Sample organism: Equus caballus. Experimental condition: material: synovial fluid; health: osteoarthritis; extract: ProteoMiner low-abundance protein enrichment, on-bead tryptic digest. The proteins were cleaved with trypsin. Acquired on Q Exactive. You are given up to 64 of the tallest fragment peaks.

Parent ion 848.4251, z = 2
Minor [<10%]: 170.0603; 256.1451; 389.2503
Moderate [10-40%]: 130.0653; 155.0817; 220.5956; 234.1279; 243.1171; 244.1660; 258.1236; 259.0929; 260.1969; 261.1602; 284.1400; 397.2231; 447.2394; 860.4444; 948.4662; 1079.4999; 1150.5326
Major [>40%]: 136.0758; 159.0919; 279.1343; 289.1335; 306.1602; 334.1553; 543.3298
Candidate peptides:
1. WFLVAMGSTC(cam)PWLK (confidence 99%)
Modified residues: carbamidomethylation on C10
Formula: C81H118N18O18S2
Error: +2.6 ppm
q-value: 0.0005
Neutral mass: 1694.836 Da
Residues whose order the peaks leave open: W1-F2, G7-C10, P11-W12, L13-K14
Fragment assignments: 260.1969 is y2, 543.3298 is y4, 948.4662 is y8, 1079.4999 is y9, 1150.5326 is y10, 334.1553 is b2, 447.2394 is b3, 306.1602 is a2, 256.1451 is int(PW-CO), 261.1602 is int(FL), 284.1400 is int(PW), 397.2231 is int(PWL), 159.0919 is imm W